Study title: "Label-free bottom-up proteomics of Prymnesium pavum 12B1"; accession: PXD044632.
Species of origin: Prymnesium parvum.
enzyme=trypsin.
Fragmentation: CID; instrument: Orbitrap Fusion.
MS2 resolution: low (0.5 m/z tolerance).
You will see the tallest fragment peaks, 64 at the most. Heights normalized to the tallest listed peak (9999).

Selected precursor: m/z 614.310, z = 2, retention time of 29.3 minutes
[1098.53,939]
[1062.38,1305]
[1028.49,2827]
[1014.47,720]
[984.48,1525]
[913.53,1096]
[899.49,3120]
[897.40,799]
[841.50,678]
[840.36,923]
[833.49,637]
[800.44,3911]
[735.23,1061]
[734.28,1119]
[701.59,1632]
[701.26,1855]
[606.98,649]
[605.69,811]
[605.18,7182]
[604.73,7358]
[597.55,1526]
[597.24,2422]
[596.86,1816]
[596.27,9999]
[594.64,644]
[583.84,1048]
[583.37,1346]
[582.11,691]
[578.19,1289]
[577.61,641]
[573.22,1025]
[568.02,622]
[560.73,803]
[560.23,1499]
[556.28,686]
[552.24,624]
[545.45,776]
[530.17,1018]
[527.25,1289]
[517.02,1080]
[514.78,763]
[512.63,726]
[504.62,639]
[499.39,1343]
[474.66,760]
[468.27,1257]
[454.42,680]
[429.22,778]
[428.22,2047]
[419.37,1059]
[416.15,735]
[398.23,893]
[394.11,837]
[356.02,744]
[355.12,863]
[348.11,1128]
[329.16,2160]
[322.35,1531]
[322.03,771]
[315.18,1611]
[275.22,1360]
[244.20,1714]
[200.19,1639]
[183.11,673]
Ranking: {"AQEVVQEEAPK": "high, 99%"}
PTMs: none
Chemical formula: C52H86N14O20
Theoretical neutral mass: 1226.6143 Da
Matched intensity: 37%
Backbone bonds with an ion: 7 of 10
Source protein: PPIase cyclophilin-type domain-containing protein (AB1Y20_010800, A0AB34IRT2)
Residues: 180-190
Organism: Prymnesium parvum
Precursor neutral mass: 1226.605 Da
Fragment matches: y2 at 244.20 | y3 at 315.18 | y5 at 573.22 | y6 at 701.26 | y7 at 800.44 | y8 at 899.49 | y9 at 1028.49 | y9++ at 514.78 | b2 at 200.19 | b3 at 329.16 | b4 at 428.22 | b5 at 527.25 | b8 at 913.53 | b9 at 984.48 | y5-NH3 at 556.28 | b2-NH3 at 183.11 | parent-H2O++ at 605.18 | b4 13C at 429.22